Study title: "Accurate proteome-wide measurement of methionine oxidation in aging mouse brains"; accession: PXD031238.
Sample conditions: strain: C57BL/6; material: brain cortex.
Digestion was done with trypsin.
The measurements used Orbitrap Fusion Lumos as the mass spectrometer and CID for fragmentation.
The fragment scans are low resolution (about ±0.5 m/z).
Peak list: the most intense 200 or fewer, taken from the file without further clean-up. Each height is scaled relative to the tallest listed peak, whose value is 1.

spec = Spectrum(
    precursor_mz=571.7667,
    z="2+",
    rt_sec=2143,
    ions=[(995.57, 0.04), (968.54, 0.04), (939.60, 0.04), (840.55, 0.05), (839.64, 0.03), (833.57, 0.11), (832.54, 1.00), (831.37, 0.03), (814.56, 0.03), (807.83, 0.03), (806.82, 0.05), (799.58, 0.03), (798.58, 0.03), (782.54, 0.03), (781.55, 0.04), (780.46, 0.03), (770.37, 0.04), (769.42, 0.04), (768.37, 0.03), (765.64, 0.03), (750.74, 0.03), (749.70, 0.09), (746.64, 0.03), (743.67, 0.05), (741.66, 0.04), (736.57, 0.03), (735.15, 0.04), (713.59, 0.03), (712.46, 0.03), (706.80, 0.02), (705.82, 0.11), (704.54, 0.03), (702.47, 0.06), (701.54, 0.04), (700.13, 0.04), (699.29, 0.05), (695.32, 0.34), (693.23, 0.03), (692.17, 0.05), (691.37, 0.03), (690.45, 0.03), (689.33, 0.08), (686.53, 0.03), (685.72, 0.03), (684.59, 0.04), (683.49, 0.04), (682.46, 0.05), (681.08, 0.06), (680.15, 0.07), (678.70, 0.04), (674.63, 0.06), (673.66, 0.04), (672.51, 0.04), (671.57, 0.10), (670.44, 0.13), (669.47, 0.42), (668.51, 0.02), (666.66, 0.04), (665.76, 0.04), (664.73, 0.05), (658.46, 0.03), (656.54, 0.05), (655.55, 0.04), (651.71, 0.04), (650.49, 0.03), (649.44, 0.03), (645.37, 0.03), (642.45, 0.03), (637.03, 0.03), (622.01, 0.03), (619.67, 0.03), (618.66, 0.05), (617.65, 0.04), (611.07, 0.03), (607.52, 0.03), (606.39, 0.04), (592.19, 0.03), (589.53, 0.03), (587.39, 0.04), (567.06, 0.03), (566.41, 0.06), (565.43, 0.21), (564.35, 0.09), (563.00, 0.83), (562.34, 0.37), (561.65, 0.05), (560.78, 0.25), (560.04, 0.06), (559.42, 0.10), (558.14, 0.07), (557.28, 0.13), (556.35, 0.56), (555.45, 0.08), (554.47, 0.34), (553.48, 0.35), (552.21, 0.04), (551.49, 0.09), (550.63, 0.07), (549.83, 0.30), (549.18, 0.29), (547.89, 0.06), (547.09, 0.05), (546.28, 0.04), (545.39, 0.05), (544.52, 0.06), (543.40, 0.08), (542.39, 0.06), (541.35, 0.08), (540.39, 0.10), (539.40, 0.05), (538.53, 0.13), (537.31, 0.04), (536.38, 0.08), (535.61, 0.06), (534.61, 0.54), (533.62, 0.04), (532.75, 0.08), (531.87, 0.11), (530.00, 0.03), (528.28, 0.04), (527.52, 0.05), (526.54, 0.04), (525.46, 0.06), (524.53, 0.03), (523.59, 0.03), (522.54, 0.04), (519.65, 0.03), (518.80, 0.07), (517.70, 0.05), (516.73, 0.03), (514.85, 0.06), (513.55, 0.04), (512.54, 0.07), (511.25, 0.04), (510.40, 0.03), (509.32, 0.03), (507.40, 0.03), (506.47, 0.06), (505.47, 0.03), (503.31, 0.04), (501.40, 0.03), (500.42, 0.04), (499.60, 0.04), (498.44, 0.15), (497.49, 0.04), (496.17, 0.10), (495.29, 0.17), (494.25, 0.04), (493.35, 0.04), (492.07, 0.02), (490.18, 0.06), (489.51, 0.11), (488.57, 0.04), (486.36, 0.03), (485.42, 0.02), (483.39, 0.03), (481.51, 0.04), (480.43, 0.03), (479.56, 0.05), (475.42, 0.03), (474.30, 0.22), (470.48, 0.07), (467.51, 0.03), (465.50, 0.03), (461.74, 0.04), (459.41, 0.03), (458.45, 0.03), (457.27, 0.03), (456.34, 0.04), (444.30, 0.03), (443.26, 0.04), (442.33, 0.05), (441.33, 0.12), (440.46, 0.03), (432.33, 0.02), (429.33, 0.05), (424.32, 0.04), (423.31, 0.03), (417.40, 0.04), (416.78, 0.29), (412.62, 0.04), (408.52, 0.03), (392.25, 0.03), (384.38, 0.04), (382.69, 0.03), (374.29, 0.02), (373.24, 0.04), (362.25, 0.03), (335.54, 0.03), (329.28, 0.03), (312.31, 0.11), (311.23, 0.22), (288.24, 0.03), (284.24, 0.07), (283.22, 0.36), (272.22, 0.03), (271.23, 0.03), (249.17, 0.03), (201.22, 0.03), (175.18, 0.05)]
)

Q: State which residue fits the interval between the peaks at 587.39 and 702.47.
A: The spacing of 115.08 matches aspartate (D), whose residue mass is 115.03.

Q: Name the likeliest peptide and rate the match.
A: {"FYYLDEHR": "firm"}

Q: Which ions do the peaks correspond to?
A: 175.18 [y1] | 283.22 [a2] | 311.23 [b2] | 312.31 [y2] | 416.78 [y6++] | 441.33 [y3] | 442.33 [y3 isotope] | 474.30 [b3] | 475.42 [b3 isotope] | 489.51 [y7-H2O++] | 498.44 [y7++] | 556.35 [y4] | 557.28 [y4 isotope] | 559.42 [a4] | 563.00 [precursor-H2O++] | 587.39 [b4] | 669.47 [y5] | 670.44 [y5 isotope] | 702.47 [b5] | 832.54 [y6] | 833.57 [y6 isotope] | 968.54 [b7] | 995.57 [y7]

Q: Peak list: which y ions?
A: y1, y2, y3, y4, y5, y6 and y7.

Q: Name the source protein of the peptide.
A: 1-phosphatidylinositol 4,5-bisphosphate phosphodiesterase eta-2 (Plch2, A2AP18), residues 142 to 149.